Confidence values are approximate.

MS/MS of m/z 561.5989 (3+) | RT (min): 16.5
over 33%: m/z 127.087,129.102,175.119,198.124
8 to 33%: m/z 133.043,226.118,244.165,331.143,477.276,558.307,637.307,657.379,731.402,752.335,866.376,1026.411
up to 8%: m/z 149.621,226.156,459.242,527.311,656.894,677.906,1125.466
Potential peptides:
1. KC[Carbamidomethyl]GLVVC[Carbamidomethyl]NDC[Carbamidomethyl]SSKR - 99%
Molecular formula: C65H115N23O23S3 | Cleavages seen: 8 of 13 | Taxon: Dreissena polymorpha | Residues the ladder does not order: K1-L4, S11-K13
Fragment annotation: {"imm C(cam)": 133.043, "y1": 175.119, "C[Carbamidomethyl]GL internal": 331.143, "b4": 459.242, "y4": 477.276, "b5": 558.307, "y5": 637.307, "b6": 657.379, "y6": 752.335, "y7": 866.376, "y8": 1026.411, "y9": 1125.466}

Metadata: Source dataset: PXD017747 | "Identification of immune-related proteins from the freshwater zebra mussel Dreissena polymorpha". Material from Dreissena polymorpha was analysed. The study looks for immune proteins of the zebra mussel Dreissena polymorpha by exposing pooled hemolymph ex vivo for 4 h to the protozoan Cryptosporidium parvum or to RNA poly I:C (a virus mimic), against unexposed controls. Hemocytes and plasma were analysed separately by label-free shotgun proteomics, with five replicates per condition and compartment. The protein sample was treated with trypsin for digestion. The measurements were made on Q Exactive HF.